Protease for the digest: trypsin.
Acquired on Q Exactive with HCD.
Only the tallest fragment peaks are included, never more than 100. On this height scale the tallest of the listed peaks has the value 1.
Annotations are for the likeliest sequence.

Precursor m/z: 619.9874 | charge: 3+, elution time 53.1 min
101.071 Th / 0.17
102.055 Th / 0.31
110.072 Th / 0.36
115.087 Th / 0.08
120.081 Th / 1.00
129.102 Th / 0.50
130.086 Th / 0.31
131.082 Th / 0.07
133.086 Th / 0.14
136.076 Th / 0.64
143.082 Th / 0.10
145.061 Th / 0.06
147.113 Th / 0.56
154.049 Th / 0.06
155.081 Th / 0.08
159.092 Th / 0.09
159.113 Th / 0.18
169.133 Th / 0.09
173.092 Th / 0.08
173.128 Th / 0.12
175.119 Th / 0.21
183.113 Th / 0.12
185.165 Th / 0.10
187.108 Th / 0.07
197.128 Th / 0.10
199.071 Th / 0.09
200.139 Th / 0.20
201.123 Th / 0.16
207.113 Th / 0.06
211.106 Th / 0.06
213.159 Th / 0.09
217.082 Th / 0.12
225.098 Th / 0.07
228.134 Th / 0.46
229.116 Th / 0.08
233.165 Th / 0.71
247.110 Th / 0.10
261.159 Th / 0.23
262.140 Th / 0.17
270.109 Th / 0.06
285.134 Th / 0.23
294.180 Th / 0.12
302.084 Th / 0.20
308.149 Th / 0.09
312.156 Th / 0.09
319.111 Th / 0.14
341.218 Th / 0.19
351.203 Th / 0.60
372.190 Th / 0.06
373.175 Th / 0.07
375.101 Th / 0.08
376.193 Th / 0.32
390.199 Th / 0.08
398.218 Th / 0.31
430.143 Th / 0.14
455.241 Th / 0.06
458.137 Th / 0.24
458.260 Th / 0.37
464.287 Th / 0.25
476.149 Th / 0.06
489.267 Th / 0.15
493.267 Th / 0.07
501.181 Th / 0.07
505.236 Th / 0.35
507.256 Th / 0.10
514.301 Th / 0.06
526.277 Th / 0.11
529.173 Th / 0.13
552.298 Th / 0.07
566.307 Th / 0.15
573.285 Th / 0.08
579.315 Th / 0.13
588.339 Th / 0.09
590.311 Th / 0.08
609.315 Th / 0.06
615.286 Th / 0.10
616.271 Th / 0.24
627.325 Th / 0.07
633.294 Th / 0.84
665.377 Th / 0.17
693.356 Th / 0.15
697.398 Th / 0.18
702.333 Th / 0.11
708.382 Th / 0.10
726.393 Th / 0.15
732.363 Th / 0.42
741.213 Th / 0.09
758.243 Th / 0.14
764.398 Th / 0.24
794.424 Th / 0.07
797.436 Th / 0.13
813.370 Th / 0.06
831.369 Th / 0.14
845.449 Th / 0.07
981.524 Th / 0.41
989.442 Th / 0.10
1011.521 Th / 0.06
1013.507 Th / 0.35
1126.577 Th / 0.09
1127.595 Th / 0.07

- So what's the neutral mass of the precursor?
  Neutral mass = 3 × (m/z − 1.00728) = 1856.940 Da.

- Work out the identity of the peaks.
  y1 +R at 175.119; y3 +SN at 376.193; y4 +E at 505.236; y5 +Q at 633.294; y6 +V at 732.363; y7 +L at 845.449; b2 +FI at 261.159; b4 +GH at 455.241; b5 +A at 526.277; b6 +T at 627.325; b7 +V at 726.393; b8 +A at 797.436; b10 +TD at 1013.507; b10²⁺ at 507.256; y5-H2O at 615.286; y5-NH3 at 616.271; y5-H2O²⁺ at 308.149; y13-H2O²⁺ at 693.356; b6-H2O at 609.315; b7-H2O at 708.382; a2 at 233.165; internal-LVQ at 341.218; immonium Q at 101.071; immonium E at 102.055; immonium H at 110.072; immonium F at 120.081

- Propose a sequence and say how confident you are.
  {"FIGHATVATDLVQESNR": "high"}

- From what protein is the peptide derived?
  Kinesin-like protein Klp61F (Klp61F, P46863), residues 880 to 896.

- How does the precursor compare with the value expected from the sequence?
  Theoretical m/z 619.9866; mass error +1.2 ppm.

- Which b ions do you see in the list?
  b2, b4, b5, b6, b7, b8 and b10.